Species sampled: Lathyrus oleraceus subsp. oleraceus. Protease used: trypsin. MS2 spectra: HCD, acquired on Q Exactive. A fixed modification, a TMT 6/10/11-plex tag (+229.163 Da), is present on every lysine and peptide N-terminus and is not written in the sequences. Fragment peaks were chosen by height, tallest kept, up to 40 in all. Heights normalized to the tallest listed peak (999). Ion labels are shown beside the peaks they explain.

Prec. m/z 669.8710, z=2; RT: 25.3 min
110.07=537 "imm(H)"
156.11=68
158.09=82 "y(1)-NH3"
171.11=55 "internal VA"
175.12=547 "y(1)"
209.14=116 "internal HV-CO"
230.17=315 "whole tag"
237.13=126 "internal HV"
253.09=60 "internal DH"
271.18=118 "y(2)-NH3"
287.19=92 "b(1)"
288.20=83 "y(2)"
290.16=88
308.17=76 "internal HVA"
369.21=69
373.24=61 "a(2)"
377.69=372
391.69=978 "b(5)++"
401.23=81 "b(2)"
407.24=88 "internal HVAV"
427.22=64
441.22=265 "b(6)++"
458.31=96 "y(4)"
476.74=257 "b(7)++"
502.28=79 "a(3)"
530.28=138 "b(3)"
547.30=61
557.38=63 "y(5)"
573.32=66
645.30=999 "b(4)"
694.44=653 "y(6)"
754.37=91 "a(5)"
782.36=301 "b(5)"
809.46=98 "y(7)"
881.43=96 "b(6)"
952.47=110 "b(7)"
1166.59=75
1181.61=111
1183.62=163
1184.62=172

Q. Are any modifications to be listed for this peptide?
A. No.

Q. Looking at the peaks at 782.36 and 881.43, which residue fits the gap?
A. They sit 99.07 apart, and that matches valine (V) (residue mass 99.07).

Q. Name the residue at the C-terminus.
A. Arginine (R).

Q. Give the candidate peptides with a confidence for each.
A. GNEDHVAVIR
Confidence: 99%

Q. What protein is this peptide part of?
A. 14-3-3-like protein (P46266, Pisum sativum), residues 80 to 89; number of other genes with the same peptide: 1.

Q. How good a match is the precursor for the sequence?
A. That is an error of +1.5 ppm, since the calculated m/z is 669.8700.